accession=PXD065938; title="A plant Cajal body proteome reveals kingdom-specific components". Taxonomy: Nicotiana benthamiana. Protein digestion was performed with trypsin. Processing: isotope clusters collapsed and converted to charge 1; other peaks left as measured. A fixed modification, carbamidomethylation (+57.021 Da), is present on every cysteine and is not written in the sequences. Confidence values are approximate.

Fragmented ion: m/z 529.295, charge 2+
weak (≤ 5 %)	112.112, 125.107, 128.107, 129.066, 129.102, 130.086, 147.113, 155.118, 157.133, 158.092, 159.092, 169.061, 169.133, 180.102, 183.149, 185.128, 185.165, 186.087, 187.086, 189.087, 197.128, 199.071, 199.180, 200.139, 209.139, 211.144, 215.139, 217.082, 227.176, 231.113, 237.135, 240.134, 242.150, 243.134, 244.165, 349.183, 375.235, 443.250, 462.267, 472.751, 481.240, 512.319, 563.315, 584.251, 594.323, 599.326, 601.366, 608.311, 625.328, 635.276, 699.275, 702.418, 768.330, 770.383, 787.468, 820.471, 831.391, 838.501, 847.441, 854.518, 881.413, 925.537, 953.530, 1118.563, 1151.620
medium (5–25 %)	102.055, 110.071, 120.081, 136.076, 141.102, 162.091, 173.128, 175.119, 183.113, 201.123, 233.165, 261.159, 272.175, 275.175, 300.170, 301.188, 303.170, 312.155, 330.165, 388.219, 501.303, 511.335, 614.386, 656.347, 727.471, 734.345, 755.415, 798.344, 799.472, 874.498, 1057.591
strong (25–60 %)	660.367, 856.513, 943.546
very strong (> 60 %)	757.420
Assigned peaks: 175.12 [y1]; 349.18 [y3]; 462.27 [y4]; 599.33 [y5]; 300.17 [y5++]; 656.35 [y6]; 755.42 [y7]; 303.17 [b2]; 158.09 [y1-NH3]; 112.11 [a1]; 275.18 [a2]; 110.07 [imm H]; 136.08 [imm Y]
Leading candidate: [Delta:H(2)C(2)]-LYVGHLSSR
Confidence in the match: 45%